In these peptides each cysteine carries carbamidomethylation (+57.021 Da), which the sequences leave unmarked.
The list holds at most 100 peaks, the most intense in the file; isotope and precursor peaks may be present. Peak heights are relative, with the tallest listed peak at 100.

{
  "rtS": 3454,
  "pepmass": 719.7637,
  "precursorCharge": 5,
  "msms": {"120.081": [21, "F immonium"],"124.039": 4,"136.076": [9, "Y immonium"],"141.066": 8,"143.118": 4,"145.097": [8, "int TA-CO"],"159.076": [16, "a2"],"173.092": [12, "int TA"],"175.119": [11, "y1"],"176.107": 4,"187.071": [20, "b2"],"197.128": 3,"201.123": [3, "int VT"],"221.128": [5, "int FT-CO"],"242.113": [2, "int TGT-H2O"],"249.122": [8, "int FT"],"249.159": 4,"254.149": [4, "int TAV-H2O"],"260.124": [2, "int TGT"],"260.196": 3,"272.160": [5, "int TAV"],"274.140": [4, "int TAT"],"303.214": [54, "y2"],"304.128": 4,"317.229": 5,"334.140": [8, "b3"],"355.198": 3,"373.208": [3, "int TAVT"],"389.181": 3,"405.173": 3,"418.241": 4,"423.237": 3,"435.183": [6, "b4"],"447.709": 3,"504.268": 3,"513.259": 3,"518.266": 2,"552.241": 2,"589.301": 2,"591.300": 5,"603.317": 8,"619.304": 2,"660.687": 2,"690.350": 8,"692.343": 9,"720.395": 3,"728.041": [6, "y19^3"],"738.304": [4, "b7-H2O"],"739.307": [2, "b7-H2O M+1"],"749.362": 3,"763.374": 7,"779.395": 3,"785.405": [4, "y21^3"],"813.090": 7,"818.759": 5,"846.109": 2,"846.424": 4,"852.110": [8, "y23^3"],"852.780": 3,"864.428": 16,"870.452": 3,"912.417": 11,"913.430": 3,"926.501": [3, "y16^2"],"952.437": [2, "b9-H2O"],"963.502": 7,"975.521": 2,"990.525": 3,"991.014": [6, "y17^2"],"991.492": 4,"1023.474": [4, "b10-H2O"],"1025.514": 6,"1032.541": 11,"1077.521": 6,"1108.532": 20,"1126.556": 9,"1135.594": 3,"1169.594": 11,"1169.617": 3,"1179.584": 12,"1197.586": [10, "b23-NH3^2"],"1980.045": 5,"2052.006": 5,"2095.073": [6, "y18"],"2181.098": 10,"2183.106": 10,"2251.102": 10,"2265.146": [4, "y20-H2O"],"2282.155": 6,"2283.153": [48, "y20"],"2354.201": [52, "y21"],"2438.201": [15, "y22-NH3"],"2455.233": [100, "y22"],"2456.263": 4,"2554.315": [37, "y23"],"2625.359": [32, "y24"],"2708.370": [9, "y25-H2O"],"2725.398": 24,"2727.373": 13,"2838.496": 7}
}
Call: GEFTGTYITAVTATSNEIKESPLH[Oxidation]GTQNTINKR (prob. 20%); else GEFTGTYITAVTATSNEIKESP[Oxidation]LHGTQNTINKR (prob. 10%)
The fragments leave the site open.
Neutral mass: 3593.782 Da

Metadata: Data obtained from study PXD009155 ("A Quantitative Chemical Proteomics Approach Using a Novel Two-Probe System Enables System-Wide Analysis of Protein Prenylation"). Species listed for the study: Homo sapiens and Mus musculus. For digestion, trypsin was used. Instrument = Q Exactive.